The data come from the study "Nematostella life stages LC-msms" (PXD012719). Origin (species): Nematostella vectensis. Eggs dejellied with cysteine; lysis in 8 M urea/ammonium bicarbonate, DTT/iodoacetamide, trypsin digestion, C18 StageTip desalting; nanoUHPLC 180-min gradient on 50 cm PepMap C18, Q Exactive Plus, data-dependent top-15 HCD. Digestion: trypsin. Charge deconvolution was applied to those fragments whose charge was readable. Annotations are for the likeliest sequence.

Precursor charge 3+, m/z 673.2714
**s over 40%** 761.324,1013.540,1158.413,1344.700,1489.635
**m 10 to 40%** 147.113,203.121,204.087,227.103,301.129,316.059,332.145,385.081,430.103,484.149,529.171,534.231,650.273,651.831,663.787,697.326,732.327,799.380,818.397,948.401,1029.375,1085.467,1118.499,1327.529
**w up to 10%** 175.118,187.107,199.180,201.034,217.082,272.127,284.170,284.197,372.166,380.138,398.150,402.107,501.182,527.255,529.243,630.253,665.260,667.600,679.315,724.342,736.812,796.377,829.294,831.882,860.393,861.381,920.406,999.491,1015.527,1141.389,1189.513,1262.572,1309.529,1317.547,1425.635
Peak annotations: 147.11 = y1; 284.17 = y2; 527.26 = y4; 761.32 = y6; 860.39 = y7; 1189.51 = y10; 663.79 = y11^2+; 1489.64 = y12; 201.03 = b2; 316.06 = b3; 430.10 = b4; 529.17 = b5; 829.29 = b7; 1029.38 = b9; 1158.41 = b10; 697.33 = y6-64; 1262.57 = y11-64; 1425.64 = y12-64; 736.81 = y12-17^2+; 1141.39 = b10-17; 402.11 = a4; 667.60 = prec-17^3+; 372.17 = int. YHA
Best hit: C(pyrocam)GDNVYHAEEVSM(ox)ENHK
Confidence in the match: 75%
Other contenders: n/a